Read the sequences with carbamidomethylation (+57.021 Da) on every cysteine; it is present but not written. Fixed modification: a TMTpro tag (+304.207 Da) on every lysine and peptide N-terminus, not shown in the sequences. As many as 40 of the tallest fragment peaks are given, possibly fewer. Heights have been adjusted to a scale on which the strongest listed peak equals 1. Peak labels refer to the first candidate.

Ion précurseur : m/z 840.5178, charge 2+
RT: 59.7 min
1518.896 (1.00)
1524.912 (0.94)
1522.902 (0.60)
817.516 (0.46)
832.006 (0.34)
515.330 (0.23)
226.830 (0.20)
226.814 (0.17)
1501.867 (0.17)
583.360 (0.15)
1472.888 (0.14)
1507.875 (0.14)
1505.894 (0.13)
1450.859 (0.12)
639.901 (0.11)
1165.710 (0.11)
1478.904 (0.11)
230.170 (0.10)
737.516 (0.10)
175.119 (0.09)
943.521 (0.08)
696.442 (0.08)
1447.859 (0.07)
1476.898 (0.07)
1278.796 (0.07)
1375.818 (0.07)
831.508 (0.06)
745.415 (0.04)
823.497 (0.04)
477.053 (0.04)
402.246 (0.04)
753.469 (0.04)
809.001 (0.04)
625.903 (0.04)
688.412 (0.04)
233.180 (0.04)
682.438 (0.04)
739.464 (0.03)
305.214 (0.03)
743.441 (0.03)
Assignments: 175.119 (y(1)); 305.214 (intact tag); 402.246 (y(3)); 515.330 (y(4)); 583.360 (b(5)++); 639.901 (b(6)++); 696.442 (b(7)++); 737.516 (b(1)); 743.441 (y(6)); 753.469 (b(8)++); 831.508 (precursor-H2O++); 832.006 (precursor-NH3++); 943.521 (y(8)); 1165.710 (b(5)); 1278.796 (b(6))
Rank 1: KAT[+27.9949]VELLNR, 0.90
Elemental formula: C62[13C]14H132N16[15N]4O21
Calculated mass: 1679.0227 Da
Precursor error: -1.0 ppm
Intensity explained: 24%
Precursor neutral mass: 1679.021 Da
Residues whose order the peaks leave open: A2-T3, V4-E5

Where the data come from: Peptides were produced with trypsin as the protease. Tandem mass spectra were obtained on Orbitrap Fusion Lumos.